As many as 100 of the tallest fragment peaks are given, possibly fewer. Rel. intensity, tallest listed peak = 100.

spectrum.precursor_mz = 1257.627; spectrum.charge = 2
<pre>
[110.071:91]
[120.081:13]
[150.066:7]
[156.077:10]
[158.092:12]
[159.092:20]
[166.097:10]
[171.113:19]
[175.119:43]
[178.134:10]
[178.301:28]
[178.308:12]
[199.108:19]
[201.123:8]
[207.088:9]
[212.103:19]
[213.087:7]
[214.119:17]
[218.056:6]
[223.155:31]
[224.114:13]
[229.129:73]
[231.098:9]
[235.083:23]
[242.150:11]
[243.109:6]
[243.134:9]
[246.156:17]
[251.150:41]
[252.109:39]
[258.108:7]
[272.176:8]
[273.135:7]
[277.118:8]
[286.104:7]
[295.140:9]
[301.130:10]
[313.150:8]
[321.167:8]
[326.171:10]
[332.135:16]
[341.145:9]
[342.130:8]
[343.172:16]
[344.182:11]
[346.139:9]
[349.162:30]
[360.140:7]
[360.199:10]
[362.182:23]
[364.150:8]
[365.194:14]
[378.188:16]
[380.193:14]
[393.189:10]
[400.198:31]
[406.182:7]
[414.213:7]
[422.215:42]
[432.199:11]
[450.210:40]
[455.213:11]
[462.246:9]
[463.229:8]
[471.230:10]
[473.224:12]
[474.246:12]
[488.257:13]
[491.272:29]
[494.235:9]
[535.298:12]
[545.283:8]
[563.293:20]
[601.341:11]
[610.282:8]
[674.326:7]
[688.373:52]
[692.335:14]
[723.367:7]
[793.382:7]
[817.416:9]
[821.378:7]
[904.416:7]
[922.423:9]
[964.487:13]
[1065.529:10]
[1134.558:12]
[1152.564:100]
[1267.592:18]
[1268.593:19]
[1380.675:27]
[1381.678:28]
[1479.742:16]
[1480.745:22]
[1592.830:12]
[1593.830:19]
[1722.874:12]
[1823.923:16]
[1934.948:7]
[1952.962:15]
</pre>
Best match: TPNHLETELVLDSTFESLQNAR (99%)
Molecular formula: C108H172N30O39
Theoretical neutral mass: 2513.2398 Da
Share of listed intensity explained: 74%
Residues the ladder does not order: T1-P2
Ions assigned: 175.119 y1 +R, 246.156 y2 +A, 360.199 y3 +N, 488.257 y4 +Q, 601.341 y5 +L, 688.373 y6 +S, 817.416 y7 +E, 964.487 y8 +F, 1065.529 y9 +T, 1152.564 y10 +S, 1267.592 y11 +D, 1380.675 y12 +L, 1479.742 y13 +V, 1592.830 y14 +L, 199.108 b2 +TP, 313.150 b3 +N, 450.210 b4 +H, 563.293 b5 +L, 692.335 b6 +E, 793.382 b7 +T, 922.423 b8 +E, 158.092 y1-NH3, 229.129 y2-NH3, 343.172 y3-NH3, 471.230 y4-NH3, 1934.948 y17-NH3, 295.140 b3-H2O, 432.199 b4-H2O, 545.283 b5-H2O, 674.326 b6-H2O, 904.416 b8-H2O, 171.113 a2, 422.215 a4, 535.298 a5, 201.123 int SL, 212.103 int PN, 213.087 int ET-H2O, 223.155 int HL-CO, 224.114 int NH-CO, 231.098 int ET, 242.150 int LQ, 243.109 int QN, 243.134 int LE, 251.150 int HL, 252.109 int NH, 277.118 int FE, 326.171 int LET-H2O, 342.130 int ETE-H2O, 344.182 int LET, 346.139 int FES-H2O, 349.162 int PNH, 360.140 int ETE, 362.182 int HLE-H2O, 364.150 int FES, 365.194 int NHL, 380.193 int HLE, 462.246 int PNHL, 473.224 int LETE, 494.235 int NHLE, 110.071 imm. H, 120.081 imm. F, 1268.593 y11+i, 1381.678 y12+i, 1480.745 y13+i, 1593.830 y14+i

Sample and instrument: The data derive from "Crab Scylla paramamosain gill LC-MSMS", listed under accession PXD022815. Origin (species): Scylla paramamosain. For digestion, trypsin was used. The instrument was Orbitrap Fusion Lumos, and the fragmentation method was HCD.